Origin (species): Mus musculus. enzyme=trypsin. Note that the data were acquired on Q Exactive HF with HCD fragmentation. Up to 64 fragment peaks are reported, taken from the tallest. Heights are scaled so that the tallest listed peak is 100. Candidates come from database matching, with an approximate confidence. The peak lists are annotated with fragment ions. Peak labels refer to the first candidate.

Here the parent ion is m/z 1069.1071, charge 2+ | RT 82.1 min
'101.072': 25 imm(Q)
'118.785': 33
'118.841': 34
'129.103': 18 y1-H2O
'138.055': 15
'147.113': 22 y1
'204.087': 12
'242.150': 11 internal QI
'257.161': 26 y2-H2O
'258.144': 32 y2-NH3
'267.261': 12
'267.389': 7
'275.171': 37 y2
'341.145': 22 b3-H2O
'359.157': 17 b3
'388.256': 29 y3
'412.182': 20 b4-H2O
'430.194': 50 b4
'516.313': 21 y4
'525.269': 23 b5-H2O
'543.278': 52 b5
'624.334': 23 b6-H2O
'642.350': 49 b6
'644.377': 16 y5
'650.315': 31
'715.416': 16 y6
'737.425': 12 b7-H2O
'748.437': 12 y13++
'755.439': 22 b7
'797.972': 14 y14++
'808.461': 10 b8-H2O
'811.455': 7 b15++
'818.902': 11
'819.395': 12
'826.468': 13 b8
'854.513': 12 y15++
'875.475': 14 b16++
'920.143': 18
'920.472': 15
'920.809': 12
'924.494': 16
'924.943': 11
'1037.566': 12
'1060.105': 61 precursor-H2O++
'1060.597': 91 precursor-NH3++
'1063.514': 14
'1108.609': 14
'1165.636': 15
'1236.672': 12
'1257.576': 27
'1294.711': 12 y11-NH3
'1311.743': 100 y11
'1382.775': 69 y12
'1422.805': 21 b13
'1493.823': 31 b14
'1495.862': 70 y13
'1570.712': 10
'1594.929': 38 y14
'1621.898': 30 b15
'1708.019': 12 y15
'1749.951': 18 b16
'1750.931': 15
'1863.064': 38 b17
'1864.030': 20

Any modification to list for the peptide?
None to report.

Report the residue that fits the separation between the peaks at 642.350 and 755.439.
Gap 113.089: leucine or isoleucine (L/I), residue mass 113.084.

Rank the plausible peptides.
ETQALVLAPTRELAQQIQK, 99%

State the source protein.
Eukaryotic initiation factor 4A-II (Eif4a2, P10630), residues 101 to 119.

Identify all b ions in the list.
b3, b4, b5, b6, b7, b8, b13, b14, b15, b16 and b17.

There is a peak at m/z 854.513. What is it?
Peak at m/z 854.513, assigned y15++: the last 15 residues (LVLAPTRELAQQIQK), charge 2+.

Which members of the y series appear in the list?
y1, y2, y3, y4, y5, y6, y11, y12, y13, y14 and y15.